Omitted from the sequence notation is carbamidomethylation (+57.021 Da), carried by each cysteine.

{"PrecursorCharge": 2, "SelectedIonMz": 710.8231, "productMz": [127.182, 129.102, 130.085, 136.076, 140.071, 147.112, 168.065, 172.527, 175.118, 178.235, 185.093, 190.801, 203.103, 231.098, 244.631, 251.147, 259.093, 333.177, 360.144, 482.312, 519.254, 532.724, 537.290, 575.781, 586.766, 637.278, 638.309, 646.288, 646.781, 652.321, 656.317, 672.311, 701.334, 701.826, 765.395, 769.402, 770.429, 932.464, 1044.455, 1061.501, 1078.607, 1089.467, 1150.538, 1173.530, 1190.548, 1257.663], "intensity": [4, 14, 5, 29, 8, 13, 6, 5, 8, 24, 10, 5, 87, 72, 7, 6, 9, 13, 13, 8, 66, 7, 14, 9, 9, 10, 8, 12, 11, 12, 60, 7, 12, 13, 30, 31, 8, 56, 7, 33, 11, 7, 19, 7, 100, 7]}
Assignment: TEEEYLHWGEK
Estimated confidence: high
PTMs: none | Calculated mass: 1419.6307 Da | Precursor mass error: +0.7 ppm | Cleavages seen: 8 of 10 | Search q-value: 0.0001 | Measured neutral mass: 1419.632 Da
Assigned peaks: {"129.102": "y1-H2O", "130.085": "y1-NH3", "136.076": "imm. Y", "147.112": "y1", "203.103": "a2", "231.098": "b2", "259.093": "EE internal", "333.177": "y3", "360.144": "b3", "519.254": "y4", "586.766": "y9-H2O^2", "638.309": "y5-H2O", "656.317": "y5", "701.826": "parent-H2O^2", "769.402": "y6", "932.464": "y7", "1061.501": "y8", "1173.530": "y9-NH3", "1190.548": "y9"}

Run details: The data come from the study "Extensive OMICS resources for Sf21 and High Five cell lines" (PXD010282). Species listed for the study: Spodoptera frugiperda and Trichoplusia ni. The sample: strain: High Five; material: cells; extract: tryptic peptides, high pH reversed-phase prefractionated; method: MaxQuant Andromeda peak list, HCD FTMS. Digestion protease: trypsin. Fragment peaks have been charge-reduced to 1+ wherever their charge could be determined.